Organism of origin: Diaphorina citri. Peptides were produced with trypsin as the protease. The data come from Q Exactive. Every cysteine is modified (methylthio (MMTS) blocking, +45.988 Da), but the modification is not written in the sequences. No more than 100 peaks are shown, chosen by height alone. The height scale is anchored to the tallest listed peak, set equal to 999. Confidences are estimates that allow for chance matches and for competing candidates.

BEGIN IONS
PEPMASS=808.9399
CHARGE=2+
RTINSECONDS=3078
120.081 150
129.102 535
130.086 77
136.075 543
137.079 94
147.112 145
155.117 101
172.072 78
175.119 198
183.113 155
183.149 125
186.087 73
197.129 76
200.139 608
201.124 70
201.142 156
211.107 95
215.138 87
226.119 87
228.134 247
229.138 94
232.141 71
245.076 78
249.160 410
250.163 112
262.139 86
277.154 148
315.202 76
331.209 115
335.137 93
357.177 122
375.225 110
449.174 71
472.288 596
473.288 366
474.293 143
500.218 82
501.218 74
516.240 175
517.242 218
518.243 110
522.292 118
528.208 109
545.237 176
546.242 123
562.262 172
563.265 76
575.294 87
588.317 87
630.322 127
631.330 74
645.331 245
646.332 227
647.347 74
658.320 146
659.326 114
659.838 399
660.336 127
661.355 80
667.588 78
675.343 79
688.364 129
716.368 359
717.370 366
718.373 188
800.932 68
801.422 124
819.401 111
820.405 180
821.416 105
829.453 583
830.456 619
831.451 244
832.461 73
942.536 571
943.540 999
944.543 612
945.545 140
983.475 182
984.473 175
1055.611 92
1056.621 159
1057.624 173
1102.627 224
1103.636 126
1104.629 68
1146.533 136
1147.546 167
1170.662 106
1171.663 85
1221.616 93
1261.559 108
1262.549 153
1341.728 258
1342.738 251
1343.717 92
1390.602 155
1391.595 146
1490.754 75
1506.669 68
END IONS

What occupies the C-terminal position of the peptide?
R (arginine).

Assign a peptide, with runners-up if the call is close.
LYGNNIILAANEVGR, 99%

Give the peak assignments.
830.456 (y8 isotope) | 829.453 (y8) | 942.536 (y9) | 136.075 (imm(Y)) | 249.160 (a2) | 716.368 (y7) | 645.331 (y6) | 175.119 (y1) | 545.237 (b5-NH3) | 562.262 (b5) | 277.154 (b2) | 658.320 (b6-NH3) | 546.242 (b5-NH3 isotope) | 331.209 (y3) | 659.326 (b6-NH3 isotope) | 250.163 (a2 isotope) | 137.079 (imm(Y) isotope) | 335.137 (internal YGN) | 1055.611 (y10) | 675.343 (b6) | 563.265 (b5 isotope) | 647.347 (a6) | 232.141 (y2)